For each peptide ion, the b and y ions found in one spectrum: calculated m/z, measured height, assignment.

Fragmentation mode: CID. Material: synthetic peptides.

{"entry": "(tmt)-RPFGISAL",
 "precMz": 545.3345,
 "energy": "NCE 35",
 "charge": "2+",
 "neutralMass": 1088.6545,
 "peaks": {"203.139": [6.0, "y2"], "290.171": [4.0, "y3"], "344.211": [36.0, "b4++"], "386.271": [34.0, "b1"], "400.753": [18.0, "b5++"], "444.269": [78.0, "b6++"], "460.277": [1.0, "y5"], "479.787": [100.0, "b7++"], "630.393": [3.0, "b3"], "687.414": [6.0, "b4"], "704.398": [14.0, "y7"], "800.498": [21.0, "b5"], "887.530": [13.0, "b6"], "958.567": [10.0, "b7"]}}

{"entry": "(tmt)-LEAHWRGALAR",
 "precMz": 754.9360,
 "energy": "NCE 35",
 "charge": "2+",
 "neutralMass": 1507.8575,
 "peaks": {"343.254": [21.7, "b1"], "430.277": [8.7, "y4"], "472.297": [65.2, "b2"], "487.299": [43.5, "y5"], "511.790": [39.1, "b6++"], "519.291": [100.0, "y9++"], "543.334": [30.4, "b3"], "575.820": [26.1, "b8++"], "583.812": [17.4, "y10++"], "632.362": [30.4, "b9++"], "667.880": [56.5, "b10++"], "680.393": [30.4, "b4"], "829.479": [13.0, "y7"], "866.472": [13.0, "b5"], "966.538": [21.7, "y8"], "1022.573": [43.5, "b6"], "1037.575": [56.5, "y9"], "1150.632": [17.4, "b8"], "1166.618": [8.7, "y10"], "1263.716": [13.0, "b9"], "1334.753": [87.0, "b10"]}}

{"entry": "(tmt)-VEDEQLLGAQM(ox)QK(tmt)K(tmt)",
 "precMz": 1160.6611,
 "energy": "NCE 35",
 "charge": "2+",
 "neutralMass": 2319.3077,
 "peaks": {"573.308": [100.0, "b3"], "702.351": [25.0, "b4"], "733.534": [25.0, "y2"], "830.409": [50.0, "b5"], "874.511": [50.0, "y11++"], "943.493": [75.0, "b6"], "1056.578": [100.0, "b7"], "1113.599": [50.0, "b8"], "1264.745": [50.0, "y7"], "1377.829": [50.0, "y8"], "1748.014": [25.0, "y11"]}}

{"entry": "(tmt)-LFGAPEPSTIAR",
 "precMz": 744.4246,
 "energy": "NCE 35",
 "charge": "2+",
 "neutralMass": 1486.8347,
 "peaks": {"246.156": [1.0, "y2"], "343.254": [35.0, "b1"], "359.240": [1.0, "y3"], "460.288": [2.0, "y4"], "490.323": [24.0, "b2"], "547.344": [33.0, "b3"], "618.381": [68.0, "b4"], "644.373": [100.0, "y6"], "715.434": [2.0, "b5"], "773.415": [1.0, "y7"], "844.477": [88.0, "b6"], "870.468": [81.0, "y8"], "941.529": [13.0, "b7"], "998.527": [45.0, "y10"], "1028.561": [3.0, "b8"], "1129.609": [6.0, "b9"], "1145.595": [66.0, "y11"], "1242.693": [5.0, "b10"], "1313.730": [11.0, "b11"]}}

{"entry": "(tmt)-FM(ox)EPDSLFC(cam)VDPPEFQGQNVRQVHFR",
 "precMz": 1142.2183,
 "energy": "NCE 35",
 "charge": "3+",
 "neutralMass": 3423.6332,
 "peaks": {"758.400": [10.0, "y12++"], "865.396": [10.0, "b5"], "1280.629": [10.0, "y21++"], "1524.708": [10.0, "y25++"], "1586.707": [100.0, "b11"]}}

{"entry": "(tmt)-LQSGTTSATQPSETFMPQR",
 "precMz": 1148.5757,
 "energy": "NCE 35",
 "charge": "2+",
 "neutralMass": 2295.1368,
 "peaks": {"343.254": [5.5, "b1"], "400.230": [12.3, "y3"], "471.313": [16.4, "b2"], "531.271": [12.3, "y4"], "558.345": [13.7, "b3"], "615.366": [11.0, "b4"], "661.314": [4.1, "y11++"], "678.339": [8.2, "y5"], "716.414": [30.1, "b5"], "740.348": [2.7, "y13++"], "779.387": [35.6, "y6"], "790.872": [8.2, "y14++"], "817.462": [19.2, "b6"], "841.396": [5.5, "y15++"], "869.907": [5.5, "y16++"], "904.494": [30.1, "b7"], "908.429": [8.2, "y7"], "913.423": [4.1, "y17++"], "975.531": [23.3, "b8"], "977.452": [8.2, "y18++"], "995.461": [9.6, "y8"], "1076.578": [32.9, "b9"], "1092.514": [100.0, "y9"], "1204.637": [67.1, "b10"], "1220.573": [12.3, "y10"], "1301.690": [5.5, "b11"], "1321.620": [30.1, "y11"], "1388.722": [2.7, "b12"], "1392.658": [20.5, "y12"], "1479.690": [21.9, "y13"], "1517.765": [13.7, "b13"], "1580.737": [21.9, "y14"], "1618.812": [5.5, "b14"], "1681.785": [8.2, "y15"], "1738.807": [11.0, "y16"], "1765.881": [8.2, "b15"], "1825.839": [17.8, "y17"], "1896.921": [17.8, "b16"], "1953.897": [11.0, "y18"]}}

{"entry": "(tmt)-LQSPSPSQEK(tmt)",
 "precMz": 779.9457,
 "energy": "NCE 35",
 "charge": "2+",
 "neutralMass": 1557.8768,
 "peaks": {"343.254": [37.0, "b1"], "376.276": [33.0, "y1"], "409.234": [5.0, "y5++"], "471.313": [63.0, "b2"], "501.277": [4.0, "y7++"], "505.318": [15.0, "y2"], "558.345": [61.0, "b3"], "633.377": [9.0, "y3"], "655.398": [1.0, "b4"], "720.409": [7.0, "y4"], "742.430": [29.0, "b5"], "817.462": [53.0, "y5"], "904.494": [11.0, "y6"], "926.514": [4.0, "b7"], "1001.547": [100.0, "y7"], "1054.573": [8.0, "b8"], "1088.578": [53.0, "y8"], "1183.616": [25.0, "b9"], "1216.637": [18.0, "y9"]}}

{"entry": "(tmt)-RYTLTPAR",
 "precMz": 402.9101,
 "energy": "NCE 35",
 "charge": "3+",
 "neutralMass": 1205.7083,
 "peaks": {"172.108": [5.8, "y3++"], "175.119": [30.8, "y1"], "193.639": [11.5, "b1++"], "222.632": [1.9, "y4++"], "246.156": [3.8, "y2"], "275.171": [1.9, "b2++"], "325.695": [13.5, "b3++"], "343.209": [48.1, "y3"], "382.237": [17.3, "b4++"], "386.271": [7.7, "b1"], "411.229": [15.4, "y7++"], "432.761": [34.6, "b5++"], "444.257": [28.9, "y4"], "481.287": [15.4, "b6++"], "516.806": [100.0, "b7++"], "557.341": [11.5, "y5"], "658.388": [5.8, "y6"], "821.452": [3.8, "y7"]}}

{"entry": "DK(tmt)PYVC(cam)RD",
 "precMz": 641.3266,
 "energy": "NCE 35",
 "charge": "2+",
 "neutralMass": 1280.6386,
 "peaks": {"473.292": [3.0, "b2"], "574.808": [10.0, "b7++"], "583.813": [100.0, "y7++"], "712.308": [1.0, "y5"], "733.408": [1.0, "b4"], "809.361": [3.0, "y6"], "832.477": [1.0, "b5"]}}

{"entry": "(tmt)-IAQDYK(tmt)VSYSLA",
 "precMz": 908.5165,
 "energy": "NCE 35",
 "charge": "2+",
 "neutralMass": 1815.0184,
 "peaks": {"343.254": [10.0, "b1"], "414.291": [10.0, "b2"], "453.234": [1.0, "y4"], "498.800": [2.0, "y7++"], "540.266": [1.0, "y5"], "542.350": [11.0, "b3"], "580.332": [2.0, "y8++"], "589.353": [24.0, "b6++"], "637.845": [3.0, "y9++"], "639.335": [30.0, "y6"], "657.377": [49.0, "b4"], "682.403": [34.0, "b8++"], "701.874": [5.0, "y10++"], "737.393": [5.0, "y11++"], "763.935": [43.0, "b9++"], "807.451": [75.0, "b10++"], "820.440": [15.0, "b5"], "863.993": [100.0, "b11++"], "996.593": [7.0, "y7"], "1159.656": [41.0, "y8"], "1177.698": [6.0, "b6"], "1274.683": [13.0, "y9"], "1276.767": [7.0, "b7"], "1363.799": [2.0, "b8"], "1402.742": [6.0, "y10"], "1473.779": [12.0, "y11"]}}

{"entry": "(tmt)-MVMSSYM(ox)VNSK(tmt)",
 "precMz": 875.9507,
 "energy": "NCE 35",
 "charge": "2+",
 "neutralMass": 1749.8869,
 "peaks": {"361.211": [65.4, "b1"], "376.276": [67.3, "y1"], "460.279": [100.0, "b2"], "463.308": [42.3, "y2"], "577.351": [84.6, "y3"], "580.795": [3.8, "y8++"], "591.320": [90.4, "b3"], "646.315": [7.7, "y9++"], "676.419": [59.6, "y4"], "678.352": [59.6, "b4"], "695.849": [11.5, "y10++"], "765.384": [63.5, "b5"], "823.455": [36.5, "y5"], "928.447": [53.9, "b6"], "986.518": [30.8, "y6"], "1073.550": [32.7, "y7"], "1075.482": [36.5, "b7"], "1160.582": [67.3, "y8"], "1174.551": [38.5, "b8"], "1288.594": [19.2, "b9"], "1291.622": [76.9, "y9"], "1375.626": [32.7, "b10"], "1390.691": [50.0, "y10"]}}

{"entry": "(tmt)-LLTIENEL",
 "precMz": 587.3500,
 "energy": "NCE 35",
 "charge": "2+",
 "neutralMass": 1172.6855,
 "peaks": {"261.145": [9.1, "y2"], "343.254": [31.8, "b1"], "375.187": [18.2, "y3"], "456.338": [90.9, "b2"], "504.230": [31.8, "y4"], "557.386": [31.8, "b3"], "617.314": [9.1, "y5"], "670.470": [100.0, "b4"], "718.362": [9.1, "y6"], "799.513": [100.0, "b5"], "913.556": [31.8, "b6"], "1042.598": [22.7, "b7"]}}

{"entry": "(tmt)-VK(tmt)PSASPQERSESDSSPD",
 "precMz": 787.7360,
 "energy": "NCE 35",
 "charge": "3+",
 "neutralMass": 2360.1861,
 "peaks": {"231.098": [7.6, "y2"], "318.130": [1.5, "y3"], "329.239": [4.5, "b1"], "343.752": [6.1, "b2++"], "435.794": [3.0, "b4++"], "471.313": [7.6, "b5++"], "490.202": [3.0, "y9++"], "514.829": [10.6, "b6++"], "627.385": [6.1, "b8++"], "667.279": [3.0, "y12++"], "686.497": [16.7, "b2"], "691.906": [13.6, "b9++"], "710.795": [51.5, "y13++"], "736.263": [3.0, "y7"], "746.313": [3.0, "y14++"], "769.956": [12.1, "b10++"], "813.472": [3.0, "b11++"], "877.994": [10.6, "b12++"], "921.510": [3.0, "b13++"], "941.618": [1.5, "b5"], "979.396": [42.4, "y9"], "1016.985": [9.1, "y17++"], "1022.539": [19.7, "b15++"], "1028.651": [4.5, "b6"], "1066.055": [100.0, "b16++"], "1333.550": [4.5, "y12"], "1420.582": [3.0, "y13"], "1675.704": [1.5, "y16"]}}